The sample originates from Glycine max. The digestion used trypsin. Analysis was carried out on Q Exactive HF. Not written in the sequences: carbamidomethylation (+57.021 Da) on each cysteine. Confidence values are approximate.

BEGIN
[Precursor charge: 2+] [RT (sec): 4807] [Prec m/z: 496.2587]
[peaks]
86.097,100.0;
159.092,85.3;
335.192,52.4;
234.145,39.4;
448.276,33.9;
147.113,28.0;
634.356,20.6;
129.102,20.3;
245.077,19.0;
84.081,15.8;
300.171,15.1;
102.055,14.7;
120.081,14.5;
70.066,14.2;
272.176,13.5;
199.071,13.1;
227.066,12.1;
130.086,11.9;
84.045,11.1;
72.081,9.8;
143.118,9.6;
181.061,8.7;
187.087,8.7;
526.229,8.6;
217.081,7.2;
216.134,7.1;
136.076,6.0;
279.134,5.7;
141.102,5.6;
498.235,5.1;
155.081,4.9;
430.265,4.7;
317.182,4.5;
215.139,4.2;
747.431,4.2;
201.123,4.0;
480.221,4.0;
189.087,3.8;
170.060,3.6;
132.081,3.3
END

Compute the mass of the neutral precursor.
From (m/z − 1.00728) × 2 we get 990.503 Da.

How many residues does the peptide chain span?
8 residues long.

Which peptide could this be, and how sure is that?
{"EDLWITSK": "99%"}

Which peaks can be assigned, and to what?
84.045,imm. E-H2O
84.081,imm. K-NH3
86.097,imm. L/I
102.055,a1+
129.102,y1-H2O+
130.086,y1-NH3+
147.113,y1+
159.092,imm. W
189.087,int. TS
215.139,int. IT
216.134,y2-H2O+
217.081,a2+
227.066,b2-H2O+
234.145,y2+
245.077,b2+
272.176,int. LW-CO
300.171,int. LW
317.182,y3-H2O+
335.192,y3+
430.265,y4-H2O+
448.276,y4+
526.229,b4-H2O+
634.356,y5+

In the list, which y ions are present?
y1, y2, y3, y4 and y5.

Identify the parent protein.
NADP-dependent oxidoreductase domain-containing protein (LOC100802323, I1J700), residues 74 to 81 (shared; other genes: 6).